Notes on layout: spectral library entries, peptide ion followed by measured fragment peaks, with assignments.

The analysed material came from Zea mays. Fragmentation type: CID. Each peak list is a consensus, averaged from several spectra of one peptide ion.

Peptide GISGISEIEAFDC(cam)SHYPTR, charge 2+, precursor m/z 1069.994
315.160	374	b4
373.213	999	y3
400.250	414	a5
428.243	428	b5
536.274	817	y4
626.306	406	b7-18
644.315	503	b7
673.333	242	y5
757.393	589	b8
760.361	327	y6
856.361	419	y14^2+
856.862	619	y14^2+ M+1
886.442	404	b9
920.391	458	y7
957.480	341	b10
984.925	364	y17^2+
985.927	543	?
1035.417	537	y8
1060.983	279	precursor-18^2+
1061.477	547	precursor-17^2+
1182.484	266	y9
1253.523	434	y10
1382.562	306	y11
Match confidence: 0.99

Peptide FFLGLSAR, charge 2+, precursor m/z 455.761
229.131	41	y2-17
233.092	189	?
264.202	31	?
267.140	190	a2
295.139	83	b2
316.158	124	y3-17
333.202	17	?
333.219	37	?
344.136	53	?
365.108	99	?
374.220	106	?
383.216	95	?
389.215	54	?
397.249	114	?
400.261	133	?
437.243	80	?
446.272	222	y4
471.184	62	?
499.183	51	?
503.286	781	y5
517.318	67	?
531.291	72	?
532.288	34	?
547.321	178	?
558.329	75	?
578.333	80	b5
599.354	82	y6-17
609.329	161	?
616.366	999	y6
618.378	52	?
644.290	88	?
654.356	100	?
660.422	147	?
663.431	31	?
669.328	140	?
680.378	69	?
685.395	53	?
686.416	78	?
696.322	88	?
743.286	79	?
747.454	72	?
748.439	69	?
753.376	144	?
763.435	418	y7
765.437	147	?
797.449	52	?
801.454	51	?
810.461	86	?
845.437	119	?
845.474	75	?
862.462	371	?
863.477	54	?
864.470	77	?
916.443	98	?
959.526	55	?
975.553	209	?
1107.563	62	?
Match confidence: 0.99